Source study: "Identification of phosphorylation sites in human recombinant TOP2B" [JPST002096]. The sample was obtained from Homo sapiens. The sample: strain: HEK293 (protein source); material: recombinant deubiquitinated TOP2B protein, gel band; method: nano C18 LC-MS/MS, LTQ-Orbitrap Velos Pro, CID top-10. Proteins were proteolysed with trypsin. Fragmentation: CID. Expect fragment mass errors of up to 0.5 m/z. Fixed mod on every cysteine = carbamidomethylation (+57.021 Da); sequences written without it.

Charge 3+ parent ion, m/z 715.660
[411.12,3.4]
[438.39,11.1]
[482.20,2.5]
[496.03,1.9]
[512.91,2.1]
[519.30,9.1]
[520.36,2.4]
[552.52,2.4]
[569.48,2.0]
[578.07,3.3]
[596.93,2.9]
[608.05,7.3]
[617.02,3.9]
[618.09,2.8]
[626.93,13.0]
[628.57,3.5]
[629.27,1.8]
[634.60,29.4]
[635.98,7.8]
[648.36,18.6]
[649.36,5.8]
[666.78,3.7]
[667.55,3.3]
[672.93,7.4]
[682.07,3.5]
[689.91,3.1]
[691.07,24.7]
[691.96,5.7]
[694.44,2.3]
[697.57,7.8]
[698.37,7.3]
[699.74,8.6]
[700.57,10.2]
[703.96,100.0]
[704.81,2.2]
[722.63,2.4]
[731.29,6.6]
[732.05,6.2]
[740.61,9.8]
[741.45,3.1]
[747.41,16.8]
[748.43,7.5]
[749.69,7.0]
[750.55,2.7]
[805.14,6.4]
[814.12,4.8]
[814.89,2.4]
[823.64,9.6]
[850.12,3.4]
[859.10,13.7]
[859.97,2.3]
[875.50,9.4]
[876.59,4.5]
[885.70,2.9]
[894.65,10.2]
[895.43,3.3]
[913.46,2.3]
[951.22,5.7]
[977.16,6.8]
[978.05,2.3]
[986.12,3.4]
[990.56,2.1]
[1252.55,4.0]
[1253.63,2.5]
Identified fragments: y4 519.30, y5 648.36, y6 747.41, y7 875.50, y8 990.56, y9^2+ 552.52, y11^2+ 700.57, y13^2+ 823.64, y14^2+ 859.10, y15^2+ 894.65, y16^3+ 634.60, b12^2+ 699.74, b17^2+ 986.12, b6-H2O 629.27, b12-H2O^2+ 691.07, b13-H2O^2+ 740.61, y7^2+ or b8^2+ 438.39, b11-H2O^2+ or y10-H2O^2+ 626.93, y4 iso1 520.36, y5 iso1 649.36, y6 iso1 748.43, y7 iso1 876.59
Interpretation: EDLAAFVEELDKVESQER with a calcium ion in place of two protons (+37.947 Da) (unlocalised) - 0.90
Organism: Homo sapiens; Neutral mass: 2143.958 Da